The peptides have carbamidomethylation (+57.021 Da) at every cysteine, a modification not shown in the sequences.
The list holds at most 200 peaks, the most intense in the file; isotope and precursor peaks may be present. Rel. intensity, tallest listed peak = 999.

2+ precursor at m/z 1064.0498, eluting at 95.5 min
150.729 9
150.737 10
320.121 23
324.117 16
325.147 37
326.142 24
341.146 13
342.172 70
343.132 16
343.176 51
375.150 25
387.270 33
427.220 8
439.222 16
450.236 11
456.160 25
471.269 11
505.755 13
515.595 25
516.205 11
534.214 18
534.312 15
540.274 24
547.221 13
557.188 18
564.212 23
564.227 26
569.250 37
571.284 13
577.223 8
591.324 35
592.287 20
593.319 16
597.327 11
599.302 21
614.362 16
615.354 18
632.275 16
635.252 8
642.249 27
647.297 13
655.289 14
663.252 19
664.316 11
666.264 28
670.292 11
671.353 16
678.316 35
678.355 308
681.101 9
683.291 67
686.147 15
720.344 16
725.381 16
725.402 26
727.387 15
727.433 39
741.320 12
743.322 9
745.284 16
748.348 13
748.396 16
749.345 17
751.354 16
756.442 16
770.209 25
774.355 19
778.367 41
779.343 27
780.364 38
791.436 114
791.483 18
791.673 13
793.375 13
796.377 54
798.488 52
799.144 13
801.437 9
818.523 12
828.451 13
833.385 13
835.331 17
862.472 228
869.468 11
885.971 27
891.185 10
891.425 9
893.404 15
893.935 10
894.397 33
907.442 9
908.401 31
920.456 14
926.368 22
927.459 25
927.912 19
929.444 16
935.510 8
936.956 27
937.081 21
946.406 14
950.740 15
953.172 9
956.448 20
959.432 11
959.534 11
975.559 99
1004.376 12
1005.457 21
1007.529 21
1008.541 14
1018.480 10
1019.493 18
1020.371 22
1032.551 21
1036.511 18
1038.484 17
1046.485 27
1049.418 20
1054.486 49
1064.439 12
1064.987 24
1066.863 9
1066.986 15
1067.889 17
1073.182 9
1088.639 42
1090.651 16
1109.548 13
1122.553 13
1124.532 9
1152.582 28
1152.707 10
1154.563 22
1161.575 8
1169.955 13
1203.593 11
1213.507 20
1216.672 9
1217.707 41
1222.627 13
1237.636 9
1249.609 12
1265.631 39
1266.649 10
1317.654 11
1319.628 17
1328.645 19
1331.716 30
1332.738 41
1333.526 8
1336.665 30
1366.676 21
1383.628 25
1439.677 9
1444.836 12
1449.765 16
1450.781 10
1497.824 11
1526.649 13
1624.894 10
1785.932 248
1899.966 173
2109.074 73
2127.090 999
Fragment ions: y3 at 387.270 | y4 at 534.312 | y5 at 591.324 | y6 at 678.355 | y7 at 791.436 | y8 at 862.472 | y9 at 975.559 | y10 at 1088.639 | y12 at 1331.716 | y16 at 1785.932 | y17 at 1899.966 | b3 at 342.172 | b4 at 439.222 | b6 at 683.291 | b7 at 796.377 | b11 at 1265.631 | b12 at 1336.665 | b13 at 1449.765 | y6-CH4SO at 614.362 | y11-CH4SO at 1152.707 | b3-NH3 at 325.147 | b6-NH3 at 666.264 | b7-H2O at 778.367 | b7-NH3 at 779.343 | b8-H2O at 893.404 | b12-NH3 at 1319.628 | a11 at 1237.636 | p at 2127.090 | int NPE at 341.146
Best candidate: NLNPEDIDQLIAISGM[Oxidation]VIR
P(correct): 99%
Molecular formula: C91H155N25O31S
Intensity explained: 54%
Bonds covered: 13 of 18
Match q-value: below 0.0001
Species: Bos taurus
Neutral mass: 2126.085 Da
Order not shown by the fragments: N1-L2, E5-D6, D8-Q9, V17-R19

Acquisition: The material is from Bos taurus. Sample conditions: strain: Holstein (donor dams); material: pooled embryos; setting: developed in vivo; time: blastocyst. Enzyme: trypsin. Tandem mass spectra were obtained on timsTOF Pro.